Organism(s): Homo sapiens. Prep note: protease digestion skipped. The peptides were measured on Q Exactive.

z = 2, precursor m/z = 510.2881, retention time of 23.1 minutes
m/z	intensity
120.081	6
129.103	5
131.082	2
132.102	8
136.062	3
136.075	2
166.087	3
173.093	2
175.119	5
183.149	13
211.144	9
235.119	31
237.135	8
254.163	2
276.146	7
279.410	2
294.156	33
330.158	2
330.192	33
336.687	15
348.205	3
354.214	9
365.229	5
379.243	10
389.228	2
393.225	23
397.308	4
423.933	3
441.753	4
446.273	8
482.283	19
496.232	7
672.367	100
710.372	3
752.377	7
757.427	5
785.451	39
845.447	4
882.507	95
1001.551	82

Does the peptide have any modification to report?
No modifications to list.

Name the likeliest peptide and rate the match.
HPLPETAVR
Reliability: very strong

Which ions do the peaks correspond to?
173.093 internal-TA; 175.119 y1; 183.149 internal-PL-CO; 211.144 internal-PL; 235.119 b2; 330.192 b3-H2O; 336.687 y6++; 348.205 b3; 393.225 y7++; 441.753 y8++; 446.273 y4; 672.367 y6; 785.451 y7; 845.447 b8; 882.507 y8

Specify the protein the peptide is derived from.
Pre-mRNA-splicing factor SYF1 (XAB2, Q9HCS7), residues 159 to 167.

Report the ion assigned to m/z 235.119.
The signal at m/z 235.119 corresponds to b2, namely the first 2 residues (HP), charge 1+.